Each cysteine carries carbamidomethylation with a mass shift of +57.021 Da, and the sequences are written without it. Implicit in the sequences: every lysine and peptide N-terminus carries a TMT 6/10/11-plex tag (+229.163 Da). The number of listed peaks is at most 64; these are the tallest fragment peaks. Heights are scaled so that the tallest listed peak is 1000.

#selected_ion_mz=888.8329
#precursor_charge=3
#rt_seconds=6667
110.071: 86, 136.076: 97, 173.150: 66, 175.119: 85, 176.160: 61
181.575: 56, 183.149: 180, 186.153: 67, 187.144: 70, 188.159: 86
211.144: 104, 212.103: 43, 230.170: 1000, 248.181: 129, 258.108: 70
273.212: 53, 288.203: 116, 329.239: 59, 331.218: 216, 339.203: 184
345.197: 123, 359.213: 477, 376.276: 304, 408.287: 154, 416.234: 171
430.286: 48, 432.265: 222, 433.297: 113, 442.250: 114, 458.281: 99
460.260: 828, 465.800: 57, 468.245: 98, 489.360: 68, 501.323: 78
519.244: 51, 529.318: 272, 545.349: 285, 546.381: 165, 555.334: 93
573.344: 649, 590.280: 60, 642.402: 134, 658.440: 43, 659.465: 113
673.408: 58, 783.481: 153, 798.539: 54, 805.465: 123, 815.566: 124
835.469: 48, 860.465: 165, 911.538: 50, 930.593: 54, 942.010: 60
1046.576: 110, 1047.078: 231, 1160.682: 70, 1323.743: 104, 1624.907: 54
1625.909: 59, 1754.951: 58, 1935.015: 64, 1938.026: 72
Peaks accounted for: 376.276 y1 | 489.360 y2 | 546.381 y3 | 659.465 y4 | 815.566 y5 | 408.287 y5^2 | 930.593 y6 | 465.800 y6^2 | 1160.682 y8 | 1323.743 y9 | 1624.907 y12 | 1046.576 y16^2 | 359.213 b1 | 460.260 b2 | 573.344 b3 | 783.481 b5 | 911.538 b6 | 798.539 y5-NH3 | 442.250 b2-H2O | 555.334 b3-H2O | 331.218 a1 | 432.265 a2 | 545.349 a3 | 183.149 int(IP-CO) | 211.144 int(IP) | 258.108 int(QE) | 339.203 int(PLQ) | 468.245 int(PLQE) | 136.076 immonium Y | 230.170 tag ion | 1047.078 y16^2+i | 1625.909 y12+i
Best hit: ETIPLQESTLYTEDRLGLK, probability 99%
Chemical formula: C113[13C]8H200N26[15N]2O38
Precursor mass error: -0.7 ppm
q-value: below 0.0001
Species: Mus musculus
Residues the ladder does not order: P4-L5, S8-L10, T12-E13

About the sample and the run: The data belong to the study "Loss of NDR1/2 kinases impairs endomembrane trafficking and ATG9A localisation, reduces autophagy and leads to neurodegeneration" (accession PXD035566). The sample was obtained from Mus musculus. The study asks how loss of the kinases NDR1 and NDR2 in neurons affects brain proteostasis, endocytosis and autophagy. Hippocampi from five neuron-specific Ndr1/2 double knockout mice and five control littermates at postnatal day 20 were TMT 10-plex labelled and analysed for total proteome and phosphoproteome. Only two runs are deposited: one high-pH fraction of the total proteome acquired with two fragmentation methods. The sample: strain: C57BL/6J background; material: hippocampus; time: postnatal day 20; extract: total proteome (phospho-enrichment flow-through), high-pH reversed-phase fraction; tmt mix: 5 control and 5 Ndr1/2 double knockout hippocampi; fraction: high-pH fraction 4. Protein digestion was performed with trypsin. Which instrument and fragmentation? Orbitrap Eclipse and HCD.